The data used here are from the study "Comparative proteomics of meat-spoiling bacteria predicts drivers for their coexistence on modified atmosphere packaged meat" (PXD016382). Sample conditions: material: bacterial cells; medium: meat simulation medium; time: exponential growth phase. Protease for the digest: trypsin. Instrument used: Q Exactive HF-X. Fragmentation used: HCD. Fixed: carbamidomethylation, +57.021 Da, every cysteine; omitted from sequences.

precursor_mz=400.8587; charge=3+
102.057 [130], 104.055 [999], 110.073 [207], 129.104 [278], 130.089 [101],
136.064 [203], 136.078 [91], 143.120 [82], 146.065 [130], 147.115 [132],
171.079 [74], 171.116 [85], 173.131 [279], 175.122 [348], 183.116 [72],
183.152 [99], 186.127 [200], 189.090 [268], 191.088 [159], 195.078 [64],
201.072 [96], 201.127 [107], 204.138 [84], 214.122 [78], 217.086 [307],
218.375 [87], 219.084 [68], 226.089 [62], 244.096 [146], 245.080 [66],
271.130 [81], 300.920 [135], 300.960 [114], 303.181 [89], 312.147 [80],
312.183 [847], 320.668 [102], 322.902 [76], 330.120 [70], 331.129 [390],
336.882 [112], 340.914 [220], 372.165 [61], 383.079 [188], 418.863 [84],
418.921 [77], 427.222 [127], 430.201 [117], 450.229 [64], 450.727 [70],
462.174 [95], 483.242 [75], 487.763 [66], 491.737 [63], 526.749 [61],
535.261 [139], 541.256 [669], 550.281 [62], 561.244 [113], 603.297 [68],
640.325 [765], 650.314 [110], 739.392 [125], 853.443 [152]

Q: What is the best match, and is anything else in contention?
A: MSENVVNDHR
Estimated confidence: 99%
Could also be: none in contention

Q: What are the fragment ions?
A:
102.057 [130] immonium E, 104.055 [999] immonium M, 110.073 [207] immonium H, 129.104 [278] unassigned, 130.089 [101] unassigned,
136.064 [203] unassigned, 136.078 [91] unassigned, 143.120 [82] unassigned, 146.065 [130] unassigned, 147.115 [132] unassigned,
171.079 [74] unassigned, 171.116 [85] unassigned, 173.131 [279] unassigned, 175.122 [348] y1, 183.116 [72] unassigned,
183.152 [99] unassigned, 186.127 [200] int(NV-CO), 189.090 [268] int(SE-CO), 191.088 [159] a2, 195.078 [64] unassigned,
201.072 [96] b2-H2O, 201.127 [107] unassigned, 204.138 [84] unassigned, 214.122 [78] int(NV), 217.086 [307] int(SE),
218.375 [87] unassigned, 219.084 [68] b2, 226.089 [62] unassigned, 244.096 [146] int(EN), 245.080 [66] unassigned,
271.130 [81] y4++, 300.920 [135] unassigned, 300.960 [114] unassigned, 303.181 [89] unassigned, 312.147 [80] y5-NH3++,
312.183 [847] y2, 320.668 [102] y5++, 322.902 [76] unassigned, 330.120 [70] b3-H2O, 331.129 [390] int(SEN),
336.882 [112] unassigned, 340.914 [220] unassigned, 372.165 [61] unassigned, 383.079 [188] unassigned, 418.863 [84] unassigned,
418.921 [77] unassigned, 427.222 [127] y7++, 430.201 [117] int(SENV), 450.229 [64] unassigned, 450.727 [70] unassigned,
462.174 [95] b4, 483.242 [75] y8-NH3++, 487.763 [66] unassigned, 491.737 [63] y8++, 526.749 [61] y9-NH3++,
535.261 [139] y9++, 541.256 [669] y4, 550.281 [62] unassigned, 561.244 [113] b5, 603.297 [68] unassigned,
640.325 [765] y5, 650.314 [110] unassigned, 739.392 [125] y6, 853.443 [152] y7

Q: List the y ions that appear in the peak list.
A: y1, y2, y4, y5, y6, y7, y8 and y9.

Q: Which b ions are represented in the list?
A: b2, b4 and b5.